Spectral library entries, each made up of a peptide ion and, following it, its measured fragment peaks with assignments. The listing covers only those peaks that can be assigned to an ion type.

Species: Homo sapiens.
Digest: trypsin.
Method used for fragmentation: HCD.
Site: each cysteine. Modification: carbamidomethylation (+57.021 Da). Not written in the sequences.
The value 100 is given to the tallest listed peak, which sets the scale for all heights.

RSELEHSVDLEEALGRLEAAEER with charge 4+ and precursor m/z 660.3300
217.08;7 int. SE
304.16;46 y2
373.19;7 b3
376.69;64 b6^2
411.20;50 b7-H2O^2
420.20;35 b7^2
486.27;9 b4
518.24;10 b9-H2O^2
527.25;59 b9^2
575.28;10 y5
607.83;32 y11^2
615.31;100 b5
655.83;9 p-H2O^4
656.08;39 p-NH3^4
656.33;41 p-NH3^4+i
672.35;12 y12^2
728.36;10 y13-NH3^2
736.87;32 y13^2
793.42;50 y14^2
817.40;8 y7
850.92;59 y15^2
851.43;75 y15^2+i
900.46;44 y16^2
943.98;16 y17^2
1013.50;14 y9-NH3
Chance of being right: 99%

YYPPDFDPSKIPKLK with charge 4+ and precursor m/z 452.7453
120.08;46 Imm-F
129.10;32 y1-H2O
130.09;4 y1-NH3
136.08;100 Imm-Y
147.11;9 y1
157.10;5 int. PS-CO
185.09;10 int. PS
195.11;1 int. PP
213.09;13 int. PD
216.13;6 int. SK
226.15;16 int. PK
233.13;3 int. YP-CO
235.11;7 int. DF-CO
242.19;3 y2-H2O
261.12;2 int. YP
263.10;9 int. DF
299.14;75 a2
304.21;13 y8^3
310.14;69 int. PPD
313.19;6 int. PSK
327.13;18 b2
329.22;2 int. SKI
339.24;2 int. KIP
358.18;1 int. YPP
360.16;4 int. PDF
363.76;5 y6^2
398.28;3 y7-H2O^2
407.28;10 y7^2
424.19;6 b3
426.27;7 int. PSKI
446.80;21 y8-H2O^2
455.81;98 y8^2
462.27;3 y12^3
475.18;23 int. PDFD
485.35;7 y4
493.24;3 a4
494.62;21 y13^3
504.31;2 y9-H2O^2
504.81;2 y9-NH3^2
513.32;7 y9^2
521.24;7 b4
572.23;61 int. PPDFD
586.85;7 y10^2
598.43;16 y5
636.27;4 b5
644.37;6 y11^2
683.89;4 y12-H2O^2
692.89;22 y12^2
726.52;9 y6
755.33;4 a6
783.33;6 b6
795.54;2 y7-H2O
813.55;15 y7
910.61;9 y8
Chance of being right: 98%